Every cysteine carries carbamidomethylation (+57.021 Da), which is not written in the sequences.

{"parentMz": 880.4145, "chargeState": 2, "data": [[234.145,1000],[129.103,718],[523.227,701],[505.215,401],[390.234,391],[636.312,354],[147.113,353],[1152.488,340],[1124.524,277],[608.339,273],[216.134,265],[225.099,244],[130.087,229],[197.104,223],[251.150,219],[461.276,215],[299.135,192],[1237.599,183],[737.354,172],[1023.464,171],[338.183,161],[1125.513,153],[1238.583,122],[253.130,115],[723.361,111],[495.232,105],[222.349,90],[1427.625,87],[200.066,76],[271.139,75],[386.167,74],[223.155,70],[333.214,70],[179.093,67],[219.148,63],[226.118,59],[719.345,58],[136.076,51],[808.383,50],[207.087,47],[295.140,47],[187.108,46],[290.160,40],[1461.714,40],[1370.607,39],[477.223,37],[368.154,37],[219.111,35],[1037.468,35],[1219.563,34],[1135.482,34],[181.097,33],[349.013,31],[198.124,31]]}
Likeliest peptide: [Formyl]-NGVSHLTANDDFAGVSK
Estimated confidence: high
Modified residues: formylation on the N-terminus | Elemental formula: C74H114N22O28 | Monoisotopic mass: 1758.8173 Da | Mass error: -1.6 ppm | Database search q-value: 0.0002 | From protein: Biotin carboxylase (SMACR_09567, A0A8S8ZG96) | Residues: 1809-1825 | Order taken from the database: N1-G2, N9-D10
Peak annotations:
* 129.10 = y1-H2O
* 130.09 = y1-NH3
* 147.11 = y1
* 187.11 = internal VS
* 197.10 = internal SH-CO
* 200.07 = b2
* 207.09 = internal SH-H2O
* 216.13 = y2-H2O
* 223.16 = internal HL-CO
* 225.10 = internal SH
* 234.15 = y2
* 251.15 = internal HL
* 271.14 = a3
* 299.14 = b3
* 333.21 = y3
* 338.18 = internal SHL
* 368.15 = b4-H2O
* 386.17 = b4
* 390.23 = y4
* 461.28 = y5
* 495.23 = a5
* 505.22 = b5-H2O
* 523.23 = b5
* 608.34 = y6
* 636.31 = b6
* 719.35 = b7-H2O
* 723.36 = y7
* 737.35 = b7
* 808.38 = b8
* 1023.46 = y10
* 1037.47 = b10
* 1124.52 = y11
* 1135.48 = b11-NH3
* 1152.49 = b11
* 1237.60 = y12
* 1370.61 = b13
* 1427.63 = b14
* 1461.71 = y14

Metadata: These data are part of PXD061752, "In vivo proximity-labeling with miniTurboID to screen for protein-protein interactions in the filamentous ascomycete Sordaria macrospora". The sample derives from Sordaria macrospora. Sample details: material: mycelium, biotin affinity-enriched proteins; medium: Biomalt maize medium. Digestion enzyme: trypsin. Acquisition instrument: Q Exactive HF. Charge deconvolution was applied to those fragments whose charge was readable.